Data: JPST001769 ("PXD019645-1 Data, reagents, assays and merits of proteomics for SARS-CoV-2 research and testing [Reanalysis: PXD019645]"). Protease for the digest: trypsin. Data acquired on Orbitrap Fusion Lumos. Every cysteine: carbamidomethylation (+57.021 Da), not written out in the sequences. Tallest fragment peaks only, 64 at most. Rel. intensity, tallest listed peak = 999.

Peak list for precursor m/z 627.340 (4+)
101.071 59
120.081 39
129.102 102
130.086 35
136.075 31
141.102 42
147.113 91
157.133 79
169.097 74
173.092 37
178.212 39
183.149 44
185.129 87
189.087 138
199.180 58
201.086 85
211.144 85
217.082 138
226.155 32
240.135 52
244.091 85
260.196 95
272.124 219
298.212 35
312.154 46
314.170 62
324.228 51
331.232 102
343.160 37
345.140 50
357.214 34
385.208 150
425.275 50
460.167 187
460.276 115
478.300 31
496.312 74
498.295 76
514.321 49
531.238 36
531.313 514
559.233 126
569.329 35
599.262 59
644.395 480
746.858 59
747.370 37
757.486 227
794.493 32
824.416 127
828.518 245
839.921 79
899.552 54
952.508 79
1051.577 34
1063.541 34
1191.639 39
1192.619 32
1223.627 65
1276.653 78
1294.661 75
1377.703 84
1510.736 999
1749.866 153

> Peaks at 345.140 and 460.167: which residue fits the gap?
The gap is 115.027, which matches aspartate (D), residue mass 115.027.

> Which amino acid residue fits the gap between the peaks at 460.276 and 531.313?
Observed difference: 71.037. Matching residue: alanine (A). Residue mass: 71.037.

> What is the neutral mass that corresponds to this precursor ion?
The calculation (m/z − 1.00728) × 4 returns 2505.331 Da.

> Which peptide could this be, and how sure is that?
{"SEQDVKPKPVDATDPAALIAEALK": "almost certain"}

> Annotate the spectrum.
101.071	imm(Q)
129.102	y1-H2O
130.086	y1-NH3
141.102	internal PA-CO
147.113	y1
157.133	internal AL-CO
169.097	internal PA
173.092	internal AT
185.129	internal AL
189.087	a2
201.086	internal AE
217.082	b2
226.155	internal KP
240.135	internal PAA
244.091	internal QD
260.196	y2
272.124	internal AEA
298.212	internal ALI
312.154	internal PVD
314.170	internal IAE
331.232	y3
343.160	internal QDV
345.140	b3
385.208	internal IAEA
460.167	b4
460.276	y4
531.238	a5
531.313	y5
559.233	b5
644.395	y6
757.486	y7
828.518	y8
839.921	b16^2
899.552	y9
1223.627	b11
1276.653	b12-H2O
1294.661	b12
1377.703	b13-H2O
1510.736	b14
1749.866	b17

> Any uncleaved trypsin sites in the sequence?
Missed cleavages: none.

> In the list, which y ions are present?
y1, y2, y3, y4, y5, y6, y7, y8 and y9.

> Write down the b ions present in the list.
b2, b3, b4, b5, b11, b12, b14, b16 and b17.